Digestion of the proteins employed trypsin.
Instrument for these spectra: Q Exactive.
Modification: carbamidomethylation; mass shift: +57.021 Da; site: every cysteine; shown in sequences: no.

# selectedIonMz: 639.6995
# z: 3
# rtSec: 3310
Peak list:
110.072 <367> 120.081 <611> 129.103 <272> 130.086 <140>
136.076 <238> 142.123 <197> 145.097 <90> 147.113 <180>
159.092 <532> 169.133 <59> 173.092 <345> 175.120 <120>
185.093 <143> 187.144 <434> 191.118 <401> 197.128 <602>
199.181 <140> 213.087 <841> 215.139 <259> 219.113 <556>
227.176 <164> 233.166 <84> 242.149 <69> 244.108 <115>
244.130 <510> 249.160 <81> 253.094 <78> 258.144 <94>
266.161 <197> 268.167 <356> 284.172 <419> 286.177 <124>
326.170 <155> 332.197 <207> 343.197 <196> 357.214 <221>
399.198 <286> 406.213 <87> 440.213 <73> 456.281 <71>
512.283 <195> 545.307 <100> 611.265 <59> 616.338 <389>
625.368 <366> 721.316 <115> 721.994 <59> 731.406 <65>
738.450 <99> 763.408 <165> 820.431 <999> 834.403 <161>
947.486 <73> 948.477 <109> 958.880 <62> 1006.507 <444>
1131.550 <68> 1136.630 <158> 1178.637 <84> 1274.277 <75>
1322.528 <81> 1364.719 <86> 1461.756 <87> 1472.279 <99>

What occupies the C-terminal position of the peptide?
Lysine, written K.

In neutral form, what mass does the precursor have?
A neutral mass of 1916.077 Da follows from (m/z − 1.00728) × 3.

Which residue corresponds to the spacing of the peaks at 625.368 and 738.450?
A gap of 113.082 fits leucine or isoleucine (L/I), residue mass 113.084.

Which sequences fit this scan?
ITAAVPDINGNLLLIDHK (confident, 99%)

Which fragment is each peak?
147.113 -> y1 +K, 284.172 -> y2 +H, 399.198 -> y3 +D, 512.283 -> y4 +I, 625.368 -> y5 +L, 738.450 -> y6 +L, 731.406 -> y13^2+, 215.139 -> b2 +IT, 286.177 -> b3 +A, 357.214 -> b4 +A, 456.281 -> b5 +V, 129.103 -> y1-18, 130.086 -> y1-17, 266.161 -> y2-18, 197.128 -> b2-18, 268.167 -> b3-18, 187.144 -> a2, 242.149 -> internal-AAV, 244.130 -> internal-TAA, 326.170 -> internal-PDI, 343.197 -> internal-TAAV, 440.213 -> internal-PDIN, 110.072 -> imm H
Likely co-fragmented peptide: DGVWGFASSPVR/2 at m/z 639.32, with 175.120 -> y1, 545.307 -> y5, 616.338 -> y6, 763.408 -> y7, 820.431 -> y8, 1006.507 -> y9